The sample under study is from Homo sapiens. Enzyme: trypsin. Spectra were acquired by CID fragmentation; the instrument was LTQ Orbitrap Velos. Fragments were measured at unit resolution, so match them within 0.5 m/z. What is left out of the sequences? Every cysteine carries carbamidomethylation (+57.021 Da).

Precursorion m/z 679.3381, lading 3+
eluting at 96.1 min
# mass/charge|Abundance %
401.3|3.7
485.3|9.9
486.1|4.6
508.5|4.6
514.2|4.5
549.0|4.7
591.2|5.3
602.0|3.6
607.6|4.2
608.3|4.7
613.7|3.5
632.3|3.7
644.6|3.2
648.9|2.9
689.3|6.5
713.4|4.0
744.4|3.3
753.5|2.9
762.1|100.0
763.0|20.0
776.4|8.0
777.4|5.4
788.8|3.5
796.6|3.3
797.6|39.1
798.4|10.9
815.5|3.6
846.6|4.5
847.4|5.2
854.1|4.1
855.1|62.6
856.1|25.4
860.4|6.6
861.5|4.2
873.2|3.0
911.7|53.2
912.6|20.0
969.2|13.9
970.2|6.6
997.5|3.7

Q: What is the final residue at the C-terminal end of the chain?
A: Lysine (K).

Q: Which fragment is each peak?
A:
mz,ion
762.1,y13^2
855.1,y15^2
911.7,y16^2
797.6,y14^2
969.2,y17^2
860.4,y7
689.3,y5-NH3
591.2,y4
549.0,y9^2
514.2,b5
861.5,y7 iso1
713.4,y12^2
997.5,y8

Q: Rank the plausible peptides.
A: VDIDAPDVDVHGPDWHLK(+8) 99%

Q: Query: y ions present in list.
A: y4, y7, y8, y9, y12, y13, y14, y15, y16 and y17.

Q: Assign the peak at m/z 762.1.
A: Peak at m/z 762.1, assigned y13^2: the last 13 residues (PDVDVHGPDWHLK), charge 2+.